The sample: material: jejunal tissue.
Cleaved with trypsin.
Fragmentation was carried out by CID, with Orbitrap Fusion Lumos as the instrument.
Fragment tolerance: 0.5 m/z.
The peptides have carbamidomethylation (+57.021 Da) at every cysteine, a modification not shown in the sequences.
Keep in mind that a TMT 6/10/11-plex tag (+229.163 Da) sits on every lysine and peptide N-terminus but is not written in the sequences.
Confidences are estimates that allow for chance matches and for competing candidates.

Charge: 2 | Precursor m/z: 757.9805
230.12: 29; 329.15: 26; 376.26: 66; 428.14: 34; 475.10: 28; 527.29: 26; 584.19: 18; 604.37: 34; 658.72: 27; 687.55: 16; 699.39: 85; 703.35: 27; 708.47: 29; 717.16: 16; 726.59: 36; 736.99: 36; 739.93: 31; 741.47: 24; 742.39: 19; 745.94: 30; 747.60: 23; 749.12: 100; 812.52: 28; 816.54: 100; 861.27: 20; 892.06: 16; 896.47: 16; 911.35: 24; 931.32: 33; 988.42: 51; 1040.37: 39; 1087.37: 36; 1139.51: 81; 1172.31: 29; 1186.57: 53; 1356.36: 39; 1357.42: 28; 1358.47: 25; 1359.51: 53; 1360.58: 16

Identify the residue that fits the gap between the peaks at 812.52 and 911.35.
The match is valine (V): gap 98.83, residue mass 99.07.

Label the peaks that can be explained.
376.26 = y1; 475.10 = y2; 604.37 = y3; 703.35 = y4; 816.54 = y5; 931.32 = y6; 988.42 = y7; 1087.37 = y8; 1186.57 = y9; 329.15 = b1; 428.14 = b2; 527.29 = b3; 584.19 = b4; 699.39 = b5; 812.52 = b6; 911.35 = b7; 1040.37 = b8; 1139.51 = b9; 749.12 = precursor-H2O++

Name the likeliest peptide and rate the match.
VVVGDLVEVK
Confidence: 0.99

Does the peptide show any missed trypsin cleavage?
It has none.

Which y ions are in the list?
y1, y2, y3, y4, y5, y6, y7, y8 and y9.

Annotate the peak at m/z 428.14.
The peak at m/z 428.14 is b2: the first 2 residues (VV), charge 1+.